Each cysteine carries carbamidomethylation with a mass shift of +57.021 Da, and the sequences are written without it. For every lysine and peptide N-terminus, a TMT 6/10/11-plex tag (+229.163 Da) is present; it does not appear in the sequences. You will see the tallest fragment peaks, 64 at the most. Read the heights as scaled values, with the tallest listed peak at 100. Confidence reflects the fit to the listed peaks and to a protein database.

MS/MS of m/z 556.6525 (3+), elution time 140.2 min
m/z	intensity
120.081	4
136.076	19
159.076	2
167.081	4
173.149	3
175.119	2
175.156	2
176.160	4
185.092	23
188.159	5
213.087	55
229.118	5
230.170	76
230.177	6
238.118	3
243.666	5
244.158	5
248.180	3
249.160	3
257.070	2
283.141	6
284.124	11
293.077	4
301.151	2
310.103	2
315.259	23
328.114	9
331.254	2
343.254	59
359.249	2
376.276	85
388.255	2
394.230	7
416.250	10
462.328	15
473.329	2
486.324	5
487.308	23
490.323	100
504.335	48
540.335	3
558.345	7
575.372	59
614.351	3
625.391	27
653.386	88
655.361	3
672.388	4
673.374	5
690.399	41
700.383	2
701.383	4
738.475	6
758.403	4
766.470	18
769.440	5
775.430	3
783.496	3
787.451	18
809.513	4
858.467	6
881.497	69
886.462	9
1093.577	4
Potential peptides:
- LFYLDPDAQK, 0.99
Mods: only the fixed ones
Cleavages seen: 9 of 9
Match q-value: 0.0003
Measured neutral mass: 1666.936 Da
Order not shown by the fragments: none
Ion assignments:
376.276	y1
504.335	y2
575.372	y3
690.399	y4
787.451	y5
394.230	y5++
343.254	b1
490.323	b2
653.386	b3
766.470	b4
881.497	b5
1093.577	b7
359.249	y1-NH3
486.324	y2-H2O
487.308	y2-NH3
244.158	y2-NH3++
558.345	y3-NH3
672.388	y4-H2O
673.374	y4-NH3
769.440	y5-H2O
315.259	a1
462.328	a2
625.391	a3
738.475	a4
185.092	internal-DP-CO
213.087	internal-DP
229.118	internal-LD
284.124	internal-PDA
328.114	internal-DPD
120.081	imm F
136.076	imm Y
230.170	cleaved tag

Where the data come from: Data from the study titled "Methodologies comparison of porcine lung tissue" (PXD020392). The sample is from Sus scrofa domesticus. Lung proteins extracted by boiling in SDS/NP-40 lysis buffer, BCA and in-gel quantitation, TMT 11-plex labelling, peptide fractionation, Orbitrap LC-MS with MS2, SPS-MS3 or RTS-MS3 acquisition. Sample details: material: lung tissue; tmt mix: control and hydrogen sulfide inhalation lung samples; fraction: fraction 4. Proteolysis: trypsin. Which instrument and fragmentation? Orbitrap Fusion Lumos and HCD.